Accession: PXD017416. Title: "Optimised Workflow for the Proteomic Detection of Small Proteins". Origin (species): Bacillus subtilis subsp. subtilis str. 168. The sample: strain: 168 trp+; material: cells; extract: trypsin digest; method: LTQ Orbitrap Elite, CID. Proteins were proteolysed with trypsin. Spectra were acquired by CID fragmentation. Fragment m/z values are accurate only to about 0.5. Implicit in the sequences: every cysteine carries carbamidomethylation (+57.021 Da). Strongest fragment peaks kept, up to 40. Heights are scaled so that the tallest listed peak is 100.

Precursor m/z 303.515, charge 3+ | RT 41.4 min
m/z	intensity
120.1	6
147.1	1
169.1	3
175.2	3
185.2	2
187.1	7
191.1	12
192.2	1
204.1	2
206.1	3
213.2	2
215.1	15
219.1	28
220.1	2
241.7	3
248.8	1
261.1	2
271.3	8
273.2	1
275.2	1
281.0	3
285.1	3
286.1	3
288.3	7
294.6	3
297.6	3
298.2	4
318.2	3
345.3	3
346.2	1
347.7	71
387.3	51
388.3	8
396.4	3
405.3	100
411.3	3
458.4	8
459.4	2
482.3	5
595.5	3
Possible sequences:
1. VDVLAHVR (confidence 99%)
Calculated mass: 907.5240 Da
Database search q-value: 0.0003
Species: Bacillus subtilis
Observed mass: 907.523 Da
Order not fixed by the main ion series: none
Matched peaks: {"y7^2": 405.3, "y6^2": 347.7, "b2": 215.1, "a2": 187.1, "y4": 482.3, "y5^2": 298.2, "y1": 175.2, "y3": 411.3, "b6^2": 318.2, "y5": 595.5, "y4^2": 241.7}